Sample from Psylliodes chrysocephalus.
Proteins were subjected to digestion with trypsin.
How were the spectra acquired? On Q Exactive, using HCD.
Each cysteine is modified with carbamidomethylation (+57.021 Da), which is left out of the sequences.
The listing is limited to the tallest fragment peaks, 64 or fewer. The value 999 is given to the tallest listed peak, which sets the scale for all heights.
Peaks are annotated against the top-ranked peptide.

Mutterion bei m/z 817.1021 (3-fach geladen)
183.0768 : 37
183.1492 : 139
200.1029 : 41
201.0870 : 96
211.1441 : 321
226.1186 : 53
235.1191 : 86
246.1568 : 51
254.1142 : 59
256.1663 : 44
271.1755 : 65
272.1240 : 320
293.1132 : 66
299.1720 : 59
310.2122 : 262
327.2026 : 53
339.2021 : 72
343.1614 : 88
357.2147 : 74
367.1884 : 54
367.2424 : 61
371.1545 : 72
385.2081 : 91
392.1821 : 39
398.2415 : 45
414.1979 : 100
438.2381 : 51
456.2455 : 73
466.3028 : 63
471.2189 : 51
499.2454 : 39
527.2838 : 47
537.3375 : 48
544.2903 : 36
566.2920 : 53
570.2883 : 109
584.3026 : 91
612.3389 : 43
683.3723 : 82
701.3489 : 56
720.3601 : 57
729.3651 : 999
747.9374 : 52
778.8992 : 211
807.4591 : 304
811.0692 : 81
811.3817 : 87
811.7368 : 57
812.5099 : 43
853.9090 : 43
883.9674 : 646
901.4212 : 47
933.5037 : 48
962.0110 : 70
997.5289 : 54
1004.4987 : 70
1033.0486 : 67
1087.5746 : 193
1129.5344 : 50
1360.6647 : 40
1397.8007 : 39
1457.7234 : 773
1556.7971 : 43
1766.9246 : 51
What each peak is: 183.08 b2-H2O; 183.15 internal-PI-CO; 200.10 internal-AAG; 201.09 b2; 211.14 internal-PI; 246.16 y2; 254.11 b3-H2O; 256.17 internal-AAI; 272.12 b3; 299.17 internal-AAGV; 310.21 internal-VPI; 327.20 internal-AAIA; 357.21 a4; 371.15 internal-PGTD; 385.21 b4; 438.24 b5-H2O; 456.25 b5; 527.28 b6; 544.29 y10++; 566.29 b7-H2O; 584.30 b7; 683.37 b8; 720.36 y14-H2O++; 729.37 y14++; 778.90 y15++; 883.97 y17++; 933.50 y8; 962.01 y19++; 997.53 y20++; 1033.05 y21++; 1087.57 y10; 1360.66 y13; 1457.72 y14; 1556.80 y15; 1766.92 y17
Peptide: EAAIAAGVPIVPGTDGPVTTKEEAR (confidence 99%)
Elemental formula: C106H177N29O37
Calculated monoisotopic mass: 2448.2860 Da
Precursor error: -0.6 ppm
Cleavages seen: 13 of 24
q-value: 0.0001
Protein match: Pyruvate carboxylase (PSYICH_LOCUS11609, A0A9P0CYZ9)
Organism: Psylliodes chrysocephalus
Order taken from the database: E1-A2, P9-I10, G13-D15, G16-P17, V18-E23, A24-R25